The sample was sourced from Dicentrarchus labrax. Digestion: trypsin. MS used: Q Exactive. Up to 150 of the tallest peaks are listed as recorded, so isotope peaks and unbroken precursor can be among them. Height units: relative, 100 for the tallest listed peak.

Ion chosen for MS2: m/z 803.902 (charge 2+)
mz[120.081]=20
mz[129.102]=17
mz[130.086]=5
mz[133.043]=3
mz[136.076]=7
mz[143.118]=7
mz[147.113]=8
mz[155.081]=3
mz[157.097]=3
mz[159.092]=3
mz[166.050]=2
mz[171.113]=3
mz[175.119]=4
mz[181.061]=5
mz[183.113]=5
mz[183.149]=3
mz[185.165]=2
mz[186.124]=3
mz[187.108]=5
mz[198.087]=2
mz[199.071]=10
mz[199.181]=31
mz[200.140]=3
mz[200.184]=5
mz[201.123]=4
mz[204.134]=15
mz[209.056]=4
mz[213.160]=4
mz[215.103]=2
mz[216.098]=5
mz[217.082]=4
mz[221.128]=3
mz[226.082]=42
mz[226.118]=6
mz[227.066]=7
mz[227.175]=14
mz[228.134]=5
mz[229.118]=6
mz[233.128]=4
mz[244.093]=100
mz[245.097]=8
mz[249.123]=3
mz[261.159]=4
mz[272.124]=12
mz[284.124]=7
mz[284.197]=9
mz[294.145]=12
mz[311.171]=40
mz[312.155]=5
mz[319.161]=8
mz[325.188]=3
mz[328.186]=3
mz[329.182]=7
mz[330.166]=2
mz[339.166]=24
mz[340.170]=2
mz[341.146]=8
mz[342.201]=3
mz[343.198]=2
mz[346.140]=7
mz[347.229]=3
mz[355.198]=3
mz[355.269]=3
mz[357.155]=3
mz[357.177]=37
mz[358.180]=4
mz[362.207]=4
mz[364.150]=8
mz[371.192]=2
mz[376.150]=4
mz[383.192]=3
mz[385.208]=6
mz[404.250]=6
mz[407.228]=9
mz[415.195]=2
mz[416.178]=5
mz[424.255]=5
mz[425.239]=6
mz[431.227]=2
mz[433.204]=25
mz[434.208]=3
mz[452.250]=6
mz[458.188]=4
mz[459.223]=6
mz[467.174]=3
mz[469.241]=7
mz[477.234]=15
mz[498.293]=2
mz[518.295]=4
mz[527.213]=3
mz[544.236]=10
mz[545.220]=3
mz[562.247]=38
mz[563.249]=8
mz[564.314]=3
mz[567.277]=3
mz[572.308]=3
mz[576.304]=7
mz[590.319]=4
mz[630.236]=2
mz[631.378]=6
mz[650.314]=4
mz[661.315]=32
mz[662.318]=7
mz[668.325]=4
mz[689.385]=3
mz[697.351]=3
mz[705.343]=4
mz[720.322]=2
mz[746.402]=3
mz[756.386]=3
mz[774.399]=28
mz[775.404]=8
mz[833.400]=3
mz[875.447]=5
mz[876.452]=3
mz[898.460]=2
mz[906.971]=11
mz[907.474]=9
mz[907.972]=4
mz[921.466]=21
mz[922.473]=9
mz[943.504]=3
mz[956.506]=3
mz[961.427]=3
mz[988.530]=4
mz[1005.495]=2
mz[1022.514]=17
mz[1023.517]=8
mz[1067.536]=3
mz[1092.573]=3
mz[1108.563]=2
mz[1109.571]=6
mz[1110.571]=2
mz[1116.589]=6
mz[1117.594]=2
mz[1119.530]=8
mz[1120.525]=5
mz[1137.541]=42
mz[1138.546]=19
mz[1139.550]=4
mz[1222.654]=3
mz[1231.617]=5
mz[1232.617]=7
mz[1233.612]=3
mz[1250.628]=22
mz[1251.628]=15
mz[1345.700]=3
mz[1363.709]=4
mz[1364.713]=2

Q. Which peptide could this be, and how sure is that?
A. ENIIDTFLVENDGK, probability 0.99

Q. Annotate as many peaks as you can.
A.
ion	m/z
immonium F	120.081
y1-H2O	129.102
y1-NH3	130.086
y1	147.113
int(LV-CO)	185.165
y2-H2O	186.124
y2-NH3	187.108
int(DT-H2O)	199.071
int(II-CO)	199.181
int(NI-CO)	200.140
int(II-CO) M+1	200.184
int(ID-CO)	201.123
y2	204.134
int(LV)	213.160
a2	216.098
int(DT)	217.082
int(TF-CO)	221.128
b2-H2O	226.082
b2-NH3	227.066
int(II)	227.175
int(NI)	228.134
int(ID)	229.118
b2	244.093
b2 M+1	245.097
int(TF)	249.123
int(FL)	261.159
int(IDT-H2O)	312.155
y3	319.161
a3	329.182
int(IDT)	330.166
b3-H2O	339.166
b3-H2O M+1	340.170
int(IID)	342.201
int(DTF-H2O)	346.140
b3	357.177
b3 M+1	358.180
int(TFL)	362.207
int(DTF)	364.150
y4-H2O	415.195
y4-NH3	416.178
y4	433.204
y4 M+1	434.208
b4-H2O	452.250
int(VEND)	458.188
int(IDTF)	477.234
y5-H2O	544.236
y5-NH3	545.220
y5	562.247
y5 M+1	563.249
b5-H2O	567.277
y6	661.315
y6 M+1	662.318
b6-H2O	668.325
y7-H2O	756.386
y7	774.399
y7 M+1	775.404
b7	833.400
y8	921.466
y8 M+1	922.473
y9-NH3	1005.495
y9	1022.514
y9 M+1	1023.517
y10-H2O	1119.530
y10-H2O M+1	1120.525
y10	1137.541
y10 M+1	1138.546
y10 M+2	1139.550
y11-H2O	1232.617
y11-H2O M+1	1233.612
y11	1250.628
y11 M+1	1251.628
y12-H2O	1345.700
y12	1363.709
y12 M+1	1364.713

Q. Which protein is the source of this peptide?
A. Glycylpeptide N-tetradecanoyltransferase (nmt1a, A0A8C4HDV4), residues 365 to 378.

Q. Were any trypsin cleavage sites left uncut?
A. No missed sites.

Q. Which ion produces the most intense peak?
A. The ion at m/z 244.093 is b2, corresponding to the first 2 residues (EN), charge 1+.